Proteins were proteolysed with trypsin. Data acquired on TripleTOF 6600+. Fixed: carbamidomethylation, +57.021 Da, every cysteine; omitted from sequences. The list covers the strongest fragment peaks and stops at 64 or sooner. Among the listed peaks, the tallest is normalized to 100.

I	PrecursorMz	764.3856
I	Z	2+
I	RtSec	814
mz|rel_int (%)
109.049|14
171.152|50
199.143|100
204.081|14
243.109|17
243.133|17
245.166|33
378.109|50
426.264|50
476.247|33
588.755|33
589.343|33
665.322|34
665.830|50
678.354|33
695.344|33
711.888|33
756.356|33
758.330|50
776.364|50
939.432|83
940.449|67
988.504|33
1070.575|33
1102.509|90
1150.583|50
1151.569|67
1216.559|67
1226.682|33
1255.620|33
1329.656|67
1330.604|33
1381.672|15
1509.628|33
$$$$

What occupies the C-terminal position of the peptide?
Lysine (K).

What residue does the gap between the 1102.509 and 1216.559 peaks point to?
With a residue mass of 114.043, asparagine (N) matches the gap of 114.050.

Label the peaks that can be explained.
171.152 (a(2)), 199.143 (b(2)), 426.264 (b(4)), 589.343 (b(5)), 665.322 (y(10)++), 776.364 (y(6)), 939.432 (y(7)), 1102.509 (y(8)), 1216.559 (y(9)), 1329.656 (y(10)), 1381.672 (b(11))

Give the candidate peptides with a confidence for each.
VVLNYYNQHYSK
Certainty: 0.99